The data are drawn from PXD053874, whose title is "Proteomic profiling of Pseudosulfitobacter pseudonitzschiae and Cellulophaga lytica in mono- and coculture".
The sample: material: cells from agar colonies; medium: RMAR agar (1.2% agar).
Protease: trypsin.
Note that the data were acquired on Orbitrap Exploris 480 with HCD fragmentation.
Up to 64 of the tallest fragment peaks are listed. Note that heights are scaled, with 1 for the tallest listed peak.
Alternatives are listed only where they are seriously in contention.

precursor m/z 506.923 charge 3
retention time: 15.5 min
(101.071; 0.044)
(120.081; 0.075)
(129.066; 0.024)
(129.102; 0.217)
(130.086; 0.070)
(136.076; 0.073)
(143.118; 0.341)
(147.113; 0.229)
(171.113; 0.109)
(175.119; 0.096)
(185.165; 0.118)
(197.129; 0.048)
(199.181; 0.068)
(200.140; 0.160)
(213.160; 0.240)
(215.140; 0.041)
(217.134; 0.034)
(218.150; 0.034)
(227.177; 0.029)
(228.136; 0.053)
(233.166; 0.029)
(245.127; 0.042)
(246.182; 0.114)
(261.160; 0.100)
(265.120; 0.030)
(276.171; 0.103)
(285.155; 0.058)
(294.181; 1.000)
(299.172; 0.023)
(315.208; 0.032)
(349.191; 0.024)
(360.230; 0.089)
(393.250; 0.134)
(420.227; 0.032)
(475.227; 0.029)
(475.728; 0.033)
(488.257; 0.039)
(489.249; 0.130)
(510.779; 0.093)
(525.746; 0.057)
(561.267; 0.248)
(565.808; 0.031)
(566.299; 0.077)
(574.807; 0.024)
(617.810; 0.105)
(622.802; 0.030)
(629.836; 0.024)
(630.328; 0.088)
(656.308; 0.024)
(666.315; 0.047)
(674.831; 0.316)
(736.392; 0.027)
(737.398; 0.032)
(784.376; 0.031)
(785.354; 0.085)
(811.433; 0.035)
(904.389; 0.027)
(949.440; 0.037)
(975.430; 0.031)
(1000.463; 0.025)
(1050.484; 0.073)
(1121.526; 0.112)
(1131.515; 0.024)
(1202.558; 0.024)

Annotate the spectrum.
  147.113 y(1) +K
  218.150 y(2) +A
  349.191 y(3) +M
  949.440 y(8)
  475.227 y(8)^2
  1050.484 y(9) +T
  525.746 y(9)^2
  1121.526 y(10) +A
  561.267 y(10)^2
  617.810 y(11)^2 +I
  674.831 y(12)^2 +N
  171.113 b(2) +AV
  285.155 b(3) +N
  129.102 y(1)-H2O
  130.086 y(1)-NH3
  200.140 y(2)-H2O
  666.315 y(12)-NH3^2
  143.118 a(2)
  299.172 internal NIA
  475.728 y(8)^2 isotope

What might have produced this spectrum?
AVNIATGEREEMAK (confidence 90%)